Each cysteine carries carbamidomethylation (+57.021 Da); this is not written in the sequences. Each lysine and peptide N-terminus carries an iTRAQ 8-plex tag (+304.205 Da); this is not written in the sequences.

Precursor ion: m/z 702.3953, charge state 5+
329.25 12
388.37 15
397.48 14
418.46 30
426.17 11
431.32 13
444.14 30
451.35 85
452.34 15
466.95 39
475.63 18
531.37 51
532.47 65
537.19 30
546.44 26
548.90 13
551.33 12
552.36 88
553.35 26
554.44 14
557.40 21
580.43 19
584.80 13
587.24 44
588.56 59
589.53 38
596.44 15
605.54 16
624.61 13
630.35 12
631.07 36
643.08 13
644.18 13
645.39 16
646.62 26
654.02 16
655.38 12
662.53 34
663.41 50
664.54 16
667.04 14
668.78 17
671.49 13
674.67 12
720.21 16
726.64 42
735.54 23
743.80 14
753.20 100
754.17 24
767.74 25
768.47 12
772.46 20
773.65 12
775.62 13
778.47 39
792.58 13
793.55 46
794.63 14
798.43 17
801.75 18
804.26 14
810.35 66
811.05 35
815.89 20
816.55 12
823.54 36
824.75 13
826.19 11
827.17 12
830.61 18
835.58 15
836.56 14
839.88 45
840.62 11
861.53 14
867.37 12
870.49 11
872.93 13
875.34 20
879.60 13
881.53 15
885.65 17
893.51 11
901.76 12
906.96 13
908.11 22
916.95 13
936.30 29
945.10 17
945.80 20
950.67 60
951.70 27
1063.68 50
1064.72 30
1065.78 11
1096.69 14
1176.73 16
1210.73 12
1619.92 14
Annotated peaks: 397.48 y4++; 418.46 b1; 451.35 y1; 452.34 y1 M+1; 531.37 b2; 532.47 b8++; 546.44 y8++; 552.36 y2; 553.35 y2 M+1; 588.56 b3; 663.41 y3-NH3; 664.54 y3-NH3 M+1; 726.64 y11++; 735.54 b4; 792.58 b5; 793.55 y4; 794.63 y4 M+1; 861.53 b6-H2O; 879.60 b6; 945.10 y15++; 950.67 b7; 951.70 b7 M+1; 1063.68 b8; 1064.72 b8 M+1; 1176.73 b9; 1619.92 b13
First choice: LLGFGSALLDNVDPNPENFVGAGIIQTK (very likely)
Modified residues: only the fixed ones
Elemental formula: C145[13C]14H255N39[15N]2O47
Error: +4.7 ppm
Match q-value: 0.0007
From protein: AP-2 complex subunit alpha (Ap2a1, A0A8I6A4J2)
Position in protein: 948-975
Measured neutral mass: 3506.940 Da

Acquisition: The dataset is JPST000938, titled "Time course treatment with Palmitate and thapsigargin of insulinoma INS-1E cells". Material from Rattus rattus was analysed. Experimental condition: material: INS-1E insulinoma cells; strain: INS-1E. Digest: trypsin. Fragmentation: CID; instrument: LTQ Orbitrap Velos. MS2 resolution: low (0.5 m/z tolerance).